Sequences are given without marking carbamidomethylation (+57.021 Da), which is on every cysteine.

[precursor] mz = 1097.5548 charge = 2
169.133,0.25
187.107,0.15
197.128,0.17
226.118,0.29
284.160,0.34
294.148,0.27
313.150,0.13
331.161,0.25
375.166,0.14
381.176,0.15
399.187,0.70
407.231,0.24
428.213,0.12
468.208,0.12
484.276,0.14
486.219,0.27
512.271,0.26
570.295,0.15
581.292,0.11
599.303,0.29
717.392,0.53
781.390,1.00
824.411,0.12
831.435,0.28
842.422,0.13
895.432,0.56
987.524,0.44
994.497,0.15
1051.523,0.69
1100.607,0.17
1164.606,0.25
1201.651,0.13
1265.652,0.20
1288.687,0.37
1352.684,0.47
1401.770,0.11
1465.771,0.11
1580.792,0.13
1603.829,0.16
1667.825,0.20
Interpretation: GSVSPVSDISTLGVNPNYLM[Oxidation]K, probability 99%
Mods: oxidation on M20
Formula: C95H156N24O33S
Precursor mass error: -1.7 ppm
Intensity explained: 93%
Peptide ends: one end was not made by the enzyme
Order not fixed by the main ion series: G1-S4, P16-N17, M20-K21
Labelled peaks: y6 781.390, int(PVSD) 399.187, y9 1051.523, y7 895.432, y6-CH4SO 717.392, y12 1352.684, y9-CH4SO 987.524, y12-CH4SO 1288.687, int(VSP) 284.160, int(PVSDIS) 599.303, b3-H2O 226.118, y7-CH4SO 831.435, y2 294.148, int(PVSDI) 512.271, int(PV-CO) 169.133, b4 331.161, y10 1164.606, y3 407.231, y11 1265.652, y15 1667.825, y10-CH4SO 1100.607, int(PV) 197.128, y15-CH4SO 1603.829, int(SV) 187.107, y4 570.295, y8 994.497, int(PNY) 375.166, y14 1580.792, b4-H2O 313.150, y11-CH4SO 1201.651, b9 842.422, b5 428.213, b9-H2O 824.411, y13 1465.771, y13-CH4SO 1401.770

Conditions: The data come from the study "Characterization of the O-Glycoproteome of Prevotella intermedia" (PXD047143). Species sampled: Prevotella intermedia ATCC 25611 = DSM 20706. Experimental condition: strain: ATCC 25611. Enzyme used for proteolysis: trypsin. Measured on Orbitrap Fusion Lumos.